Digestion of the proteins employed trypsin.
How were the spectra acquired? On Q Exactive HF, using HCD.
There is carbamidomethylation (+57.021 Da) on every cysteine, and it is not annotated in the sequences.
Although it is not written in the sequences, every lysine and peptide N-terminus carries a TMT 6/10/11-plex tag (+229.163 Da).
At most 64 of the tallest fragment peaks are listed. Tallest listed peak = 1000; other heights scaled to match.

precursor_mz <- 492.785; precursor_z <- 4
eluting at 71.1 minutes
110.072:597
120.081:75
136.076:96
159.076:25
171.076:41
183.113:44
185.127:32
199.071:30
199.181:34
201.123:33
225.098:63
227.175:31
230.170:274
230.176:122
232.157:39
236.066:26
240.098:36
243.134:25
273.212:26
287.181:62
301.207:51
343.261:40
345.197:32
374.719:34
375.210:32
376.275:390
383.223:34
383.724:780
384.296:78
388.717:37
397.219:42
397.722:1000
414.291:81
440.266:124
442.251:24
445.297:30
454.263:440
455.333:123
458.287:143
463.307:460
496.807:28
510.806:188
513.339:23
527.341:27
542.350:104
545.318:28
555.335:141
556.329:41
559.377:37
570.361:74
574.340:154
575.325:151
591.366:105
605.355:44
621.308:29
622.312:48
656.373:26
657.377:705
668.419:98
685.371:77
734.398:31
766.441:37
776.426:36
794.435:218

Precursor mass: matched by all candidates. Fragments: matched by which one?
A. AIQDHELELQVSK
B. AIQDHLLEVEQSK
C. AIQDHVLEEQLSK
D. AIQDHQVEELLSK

The answer is AIQDHLLEVEQSK, option B. Compare the matched b and y ions: 10 for A, 14 for B, 10 for C and 10 for D.

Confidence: 0.99
Interpreted peaks:
110.07 → H immonium
199.18 → internal LL-CO
227.18 → internal LL
230.17 → whole tag
232.16 → y2²⁺
243.13 → internal LE
273.21 → a1
287.18 → y3-H2O²⁺
301.21 → b1
376.28 → y1
388.72 → b5-H2O²⁺
397.72 → b5²⁺
414.29 → b2
445.30 → y2-H2O
454.26 → b6²⁺
463.31 → y2
510.81 → b7²⁺
542.35 → b3
574.34 → y3-NH3
575.33 → b8²⁺
591.37 → y3
656.37 → y9²⁺
657.38 → b4
766.44 → a5
776.43 → b5-H2O
794.44 → b5